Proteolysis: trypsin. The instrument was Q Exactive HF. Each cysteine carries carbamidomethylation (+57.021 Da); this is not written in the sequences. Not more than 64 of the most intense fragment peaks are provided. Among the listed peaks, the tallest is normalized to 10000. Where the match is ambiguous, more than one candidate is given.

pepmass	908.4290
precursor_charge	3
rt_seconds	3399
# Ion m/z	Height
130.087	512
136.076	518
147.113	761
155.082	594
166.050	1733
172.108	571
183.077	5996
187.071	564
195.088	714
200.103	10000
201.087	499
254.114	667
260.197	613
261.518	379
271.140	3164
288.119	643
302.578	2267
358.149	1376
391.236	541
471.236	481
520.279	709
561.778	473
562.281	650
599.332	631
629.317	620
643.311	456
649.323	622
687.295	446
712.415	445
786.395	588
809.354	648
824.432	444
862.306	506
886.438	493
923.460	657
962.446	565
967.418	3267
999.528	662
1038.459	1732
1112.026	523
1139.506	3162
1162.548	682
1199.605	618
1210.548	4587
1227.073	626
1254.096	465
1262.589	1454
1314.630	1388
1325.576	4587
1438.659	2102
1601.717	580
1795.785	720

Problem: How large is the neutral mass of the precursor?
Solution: The expression (m/z − 1.00728) × 3 evaluates to 2722.265 Da.

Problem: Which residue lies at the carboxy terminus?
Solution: Lysine (K).

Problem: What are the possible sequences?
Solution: AQAETGEIKGHYLN(+0.98)ATAGTCEEMIK
Confidence: secure, 99%
Competing matches: none found

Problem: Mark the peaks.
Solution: b2 at 200.103, b2-NH3 at 183.077, y11 at 1210.548, y12 at 1325.576, y8 at 967.418, b3 at 271.140, y10 at 1139.506, y13 at 1438.659, y9 at 1038.459, y23++ at 1262.589, GHY internal at 358.149, y1 at 147.113, y16 at 1795.785, GH internal at 195.088, y4 at 520.279, y21++ at 1162.548, b3-NH3 at 254.114, b11++ M+1 at 562.281, y6 at 809.354, ETG internal at 288.119, y22++ at 1227.073, y5 at 649.323, y2 at 260.197, y14 at 1601.717, a2 at 172.108, y17++ at 962.446, GE internal at 187.071, y3 at 391.236, y20++ at 1112.026, immonium Y at 136.076, y1-NH3 at 130.087, AE internal at 201.087, GHYL internal at 471.236, b11++ at 561.778, b12++ at 643.311, b7 at 687.295

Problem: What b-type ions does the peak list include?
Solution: b2, b3, b7, b11 and b12.

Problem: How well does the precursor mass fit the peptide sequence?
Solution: Calculation gives m/z 908.4266, hence an error of +2.7 ppm.

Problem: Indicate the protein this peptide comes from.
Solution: Ribulose bisphosphate carboxylase large chain (rbcL, O63094), residues 228 to 252 (not unique: other genes encoding it, 1).